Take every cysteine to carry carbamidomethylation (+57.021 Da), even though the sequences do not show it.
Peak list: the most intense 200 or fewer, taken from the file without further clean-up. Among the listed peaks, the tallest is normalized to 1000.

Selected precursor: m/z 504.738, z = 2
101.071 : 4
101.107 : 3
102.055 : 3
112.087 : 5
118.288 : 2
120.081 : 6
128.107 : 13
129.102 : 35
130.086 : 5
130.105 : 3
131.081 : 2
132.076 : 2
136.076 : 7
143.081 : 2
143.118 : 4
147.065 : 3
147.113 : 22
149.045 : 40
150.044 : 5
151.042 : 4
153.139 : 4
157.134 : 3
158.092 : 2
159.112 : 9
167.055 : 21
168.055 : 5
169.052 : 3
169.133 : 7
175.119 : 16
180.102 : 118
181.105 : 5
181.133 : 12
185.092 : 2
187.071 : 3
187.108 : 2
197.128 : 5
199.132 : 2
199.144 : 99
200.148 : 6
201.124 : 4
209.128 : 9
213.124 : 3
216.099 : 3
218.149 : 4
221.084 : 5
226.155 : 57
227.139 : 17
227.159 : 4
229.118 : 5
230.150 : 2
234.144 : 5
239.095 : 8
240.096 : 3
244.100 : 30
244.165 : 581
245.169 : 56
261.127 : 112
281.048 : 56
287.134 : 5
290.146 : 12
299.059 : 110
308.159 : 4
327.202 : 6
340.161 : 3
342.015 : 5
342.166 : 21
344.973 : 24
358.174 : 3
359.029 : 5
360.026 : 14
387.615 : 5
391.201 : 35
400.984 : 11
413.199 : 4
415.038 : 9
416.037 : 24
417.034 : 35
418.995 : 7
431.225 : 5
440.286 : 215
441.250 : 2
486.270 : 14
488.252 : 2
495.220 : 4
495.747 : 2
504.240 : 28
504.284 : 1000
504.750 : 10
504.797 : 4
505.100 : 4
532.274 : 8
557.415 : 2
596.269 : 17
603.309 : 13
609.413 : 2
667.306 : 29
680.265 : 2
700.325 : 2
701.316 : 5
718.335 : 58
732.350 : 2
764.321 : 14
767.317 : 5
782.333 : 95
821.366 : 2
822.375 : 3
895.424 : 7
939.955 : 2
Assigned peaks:
m/z 199.144: a2
m/z 782.333: y7
m/z 718.335: y7-CH4SO
m/z 129.102: y1-H2O
m/z 667.306: y6
m/z 147.113: y1
m/z 342.166: b3
m/z 227.139: b2
m/z 596.269: y5
m/z 764.321: y7-H2O
m/z 603.309: y6-CH4SO
m/z 209.128: b2-H2O
m/z 532.274: y5-CH4SO
m/z 895.424: y8
m/z 200.148: a2 isotope
m/z 130.086: y1-NH3
m/z 431.225: y4-CH4SO
m/z 234.144: y2
m/z 495.220: y4
m/z 413.199: b4
m/z 130.105: y1-H2O isotope
m/z 101.107: Imm-K
Top hit: [Acetyl]-ALDATNM[Oxidation]SK
Posterior probability: 70%
Other possibilities: nothing close
Measured neutral mass: 1007.461 Da

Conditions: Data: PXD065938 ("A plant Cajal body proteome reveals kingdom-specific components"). Derived from Nicotiana benthamiana. Recorded for this sample: material: leaf nuclear fractions and isolated Cajal bodies; extract: fluorescence-activated sorted nuclei and particles, crosslink reversed; method: label-free, Orbitrap Exploris 480, top20 HCD; pooled peak list. Protein cleavage by trypsin. Peaks come from MaxQuant's processed lists, in which most multiply charged fragments are given as 1+.